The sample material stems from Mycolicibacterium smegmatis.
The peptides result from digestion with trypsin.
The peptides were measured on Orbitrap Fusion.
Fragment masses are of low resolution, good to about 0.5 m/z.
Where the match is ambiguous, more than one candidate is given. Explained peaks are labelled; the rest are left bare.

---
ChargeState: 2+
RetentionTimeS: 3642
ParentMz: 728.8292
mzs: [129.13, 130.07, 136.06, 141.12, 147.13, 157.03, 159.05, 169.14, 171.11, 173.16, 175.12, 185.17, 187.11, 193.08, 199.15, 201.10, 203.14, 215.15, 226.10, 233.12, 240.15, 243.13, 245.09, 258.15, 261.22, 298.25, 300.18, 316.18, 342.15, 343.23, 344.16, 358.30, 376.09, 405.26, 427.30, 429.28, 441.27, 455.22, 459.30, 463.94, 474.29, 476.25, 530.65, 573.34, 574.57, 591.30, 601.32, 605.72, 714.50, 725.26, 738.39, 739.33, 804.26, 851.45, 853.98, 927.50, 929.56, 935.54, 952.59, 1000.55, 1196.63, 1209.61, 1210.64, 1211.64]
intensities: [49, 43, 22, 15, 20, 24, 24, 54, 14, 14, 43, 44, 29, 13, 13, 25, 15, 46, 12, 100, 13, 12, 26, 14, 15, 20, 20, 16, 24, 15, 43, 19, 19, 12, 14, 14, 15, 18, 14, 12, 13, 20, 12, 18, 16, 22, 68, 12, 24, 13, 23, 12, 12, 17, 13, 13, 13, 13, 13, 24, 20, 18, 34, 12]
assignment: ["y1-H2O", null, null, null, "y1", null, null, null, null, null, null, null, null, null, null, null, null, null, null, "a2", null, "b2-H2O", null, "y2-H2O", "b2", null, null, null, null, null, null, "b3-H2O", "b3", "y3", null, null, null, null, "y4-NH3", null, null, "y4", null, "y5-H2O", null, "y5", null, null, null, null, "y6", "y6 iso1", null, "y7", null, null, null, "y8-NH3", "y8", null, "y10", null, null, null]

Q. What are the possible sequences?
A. M[+15.9949]IDETLFDAEEK (prob. 99%)

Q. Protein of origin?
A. Ribosome-recycling factor (frr, A0QVE0), residues 1 to 12.

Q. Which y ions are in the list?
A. y1, y3, y4, y5, y6, y7, y8 and y10.